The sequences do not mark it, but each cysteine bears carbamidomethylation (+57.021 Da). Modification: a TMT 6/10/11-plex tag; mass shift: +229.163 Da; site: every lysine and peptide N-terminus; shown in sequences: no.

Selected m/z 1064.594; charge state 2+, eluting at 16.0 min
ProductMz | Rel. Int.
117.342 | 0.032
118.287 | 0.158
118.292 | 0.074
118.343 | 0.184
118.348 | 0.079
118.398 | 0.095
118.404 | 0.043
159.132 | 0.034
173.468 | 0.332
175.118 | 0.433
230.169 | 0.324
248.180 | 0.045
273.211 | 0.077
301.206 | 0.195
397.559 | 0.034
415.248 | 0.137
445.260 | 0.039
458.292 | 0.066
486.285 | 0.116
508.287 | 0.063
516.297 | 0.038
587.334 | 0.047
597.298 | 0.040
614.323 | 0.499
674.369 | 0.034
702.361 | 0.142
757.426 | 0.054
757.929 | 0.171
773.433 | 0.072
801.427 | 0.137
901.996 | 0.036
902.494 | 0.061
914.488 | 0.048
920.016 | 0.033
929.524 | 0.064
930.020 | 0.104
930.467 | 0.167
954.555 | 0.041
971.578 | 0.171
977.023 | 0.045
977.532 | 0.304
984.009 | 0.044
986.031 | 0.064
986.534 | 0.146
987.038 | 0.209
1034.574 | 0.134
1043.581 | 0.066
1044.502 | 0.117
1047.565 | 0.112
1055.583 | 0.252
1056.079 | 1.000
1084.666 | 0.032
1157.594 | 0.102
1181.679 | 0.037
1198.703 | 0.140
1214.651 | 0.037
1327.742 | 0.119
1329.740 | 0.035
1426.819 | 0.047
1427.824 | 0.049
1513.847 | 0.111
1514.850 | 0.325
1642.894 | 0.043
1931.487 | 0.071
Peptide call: ANAESVENIKPQVDR (confident)
Elemental formula: C85[13C]8H156N24[15N]2O30
Organism: Chaetomium thermophilum
Peak assignments: 1056.079 p-NH3²⁺ | 614.323 y5 | 175.118 y1 | 1514.850 b10 | 230.169 intact tag | 977.532 b14²⁺ | 1055.583 p-H2O²⁺ | 301.206 b1 | 757.929 b10²⁺ | 971.578 y6 | 930.467 b7 | 702.361 b5 | 1198.703 y8 | 415.248 b2 | 801.427 b6 | 1327.742 y9 | 1044.502 b8 | 486.285 b3 | 1513.847 y11 | 1157.594 b9 | 273.211 a1 | 773.433 a6 | 458.292 a3 | 757.426 y11²⁺ | 1427.824 y10 13C | 914.488 y14²⁺ | 1426.819 y10 | 1642.894 y12 | 954.555 y6-NH3 | 597.298 y5-NH3 | 1181.679 y8-NH3 | 920.016 b13²⁺ | 1084.666 y7

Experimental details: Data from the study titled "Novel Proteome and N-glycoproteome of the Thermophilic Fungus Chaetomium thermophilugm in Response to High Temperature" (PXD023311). The biological source of the sample is Thermochaetoides thermophila. Recorded for this sample: strain: CGMCC 3.17990; material: mycelium; medium: CCM medium; time: 3 days growth; temperature: 30, 50 and 55 °C mixed in one TMT set; fraction: 14. Proteins were digested with trypsin. Instrument = Q Exactive Plus; fragmentation = HCD.